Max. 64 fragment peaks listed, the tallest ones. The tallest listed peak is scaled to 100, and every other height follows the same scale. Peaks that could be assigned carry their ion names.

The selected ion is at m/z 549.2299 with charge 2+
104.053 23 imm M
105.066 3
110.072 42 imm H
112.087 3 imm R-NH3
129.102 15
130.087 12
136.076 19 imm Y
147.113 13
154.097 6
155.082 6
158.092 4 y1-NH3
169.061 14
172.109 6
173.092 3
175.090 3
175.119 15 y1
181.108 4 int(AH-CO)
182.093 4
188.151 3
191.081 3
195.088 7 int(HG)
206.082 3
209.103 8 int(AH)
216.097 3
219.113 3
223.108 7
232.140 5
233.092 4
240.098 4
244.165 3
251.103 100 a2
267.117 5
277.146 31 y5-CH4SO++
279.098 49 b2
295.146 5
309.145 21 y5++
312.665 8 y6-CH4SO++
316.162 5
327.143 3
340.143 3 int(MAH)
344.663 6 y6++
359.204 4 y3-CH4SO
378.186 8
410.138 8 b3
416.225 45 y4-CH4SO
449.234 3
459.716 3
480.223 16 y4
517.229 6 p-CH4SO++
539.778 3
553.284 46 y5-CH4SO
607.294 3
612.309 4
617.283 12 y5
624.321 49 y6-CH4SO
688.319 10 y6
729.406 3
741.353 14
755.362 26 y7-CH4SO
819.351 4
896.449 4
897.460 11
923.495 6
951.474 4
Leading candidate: DYMAHGTM[Oxidation]R (almost certain, 98%)
Modified residues: oxidation on M8 | Intensity explained: 73% | Bond coverage: 5 of 8 | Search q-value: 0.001 | Peptide ends: one end was not made by the enzyme | Order not shown by the fragments: D1-Y2, G6-M8

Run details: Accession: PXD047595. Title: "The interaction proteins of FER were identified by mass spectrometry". The biological material was derived from Arabidopsis thaliana. The proteins were cleaved with trypsin. Recorded with HCD fragmentation (instrument: Q Exactive Plus).